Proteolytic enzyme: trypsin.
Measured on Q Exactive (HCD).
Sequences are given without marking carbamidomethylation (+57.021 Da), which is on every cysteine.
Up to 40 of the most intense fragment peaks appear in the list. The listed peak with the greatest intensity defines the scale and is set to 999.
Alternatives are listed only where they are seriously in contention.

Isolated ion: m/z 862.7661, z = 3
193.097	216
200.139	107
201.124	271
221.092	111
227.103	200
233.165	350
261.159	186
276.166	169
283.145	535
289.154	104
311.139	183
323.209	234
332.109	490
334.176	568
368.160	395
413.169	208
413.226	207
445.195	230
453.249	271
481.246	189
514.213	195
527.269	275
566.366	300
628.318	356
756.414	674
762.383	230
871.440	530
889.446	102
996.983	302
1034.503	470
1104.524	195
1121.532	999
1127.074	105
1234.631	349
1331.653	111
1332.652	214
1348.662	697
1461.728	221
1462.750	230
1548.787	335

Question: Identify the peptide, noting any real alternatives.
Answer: IGYFLTDDLSLNLSYDKTNHTR - 0.99

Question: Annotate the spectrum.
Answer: {"y2": 276.17, "y3": 413.23, "y4": 527.27, "y5": 628.32, "y6": 756.41, "y7": 871.44, "y8": 1034.50, "y9": 1121.53, "y10": 1234.63, "y11": 1348.66, "y13": 1548.79, "y17^2": 996.98, "y19^2": 1127.07, "b3": 334.18, "b4": 481.25, "a4": 453.25, "internal GY-CO": 193.10, "internal LS": 201.12, "internal GY": 221.09, "internal FL-CO": 233.17, "internal FL": 261.16, "internal YF-CO": 283.15, "internal YF": 311.14, "internal TDD": 332.11, "internal GYF": 368.16, "internal LTDD": 445.20}

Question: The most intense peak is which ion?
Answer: The peak at m/z 1121.532 is y9: the last 9 residues (SYDKTNHTR), charge 1+.

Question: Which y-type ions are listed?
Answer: y2, y3, y4, y5, y6, y7, y8, y9, y10, y11, y13, y17 and y19.

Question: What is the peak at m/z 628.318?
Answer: m/z 628.318 is identified as y5, representing the last 5 residues (TNHTR), charge 1+.